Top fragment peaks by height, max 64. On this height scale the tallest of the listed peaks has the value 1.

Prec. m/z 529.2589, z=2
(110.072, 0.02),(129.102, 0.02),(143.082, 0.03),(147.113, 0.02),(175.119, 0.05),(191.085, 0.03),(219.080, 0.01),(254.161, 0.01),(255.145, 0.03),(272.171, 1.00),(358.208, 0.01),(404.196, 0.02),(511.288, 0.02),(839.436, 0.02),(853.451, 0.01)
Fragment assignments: 147.11 y1+ | 358.21 y3+ | 839.44 y8+ | 219.08 b2+ | 129.10 y1-H2O+ | 191.09 a2+ | 110.07 imm(H)
Candidate: SMSASVHPNK (prob. 0.90)
Modified residues: none | Molecular formula: C43H72N14O15S | Precursor error: +1.0 ppm | Bond coverage: 3 of 9 | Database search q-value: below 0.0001 | Species: Homo sapiens | Order taken from the database: S1-M2, S3-H7, P8-N9

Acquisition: Derived from Homo sapiens. Conditions of this sample: material: brain tissue; clinical group: idiopathic Parkinson's disease. Digest: trypsin. Note that the data were acquired on Q Exactive HF with HCD fragmentation.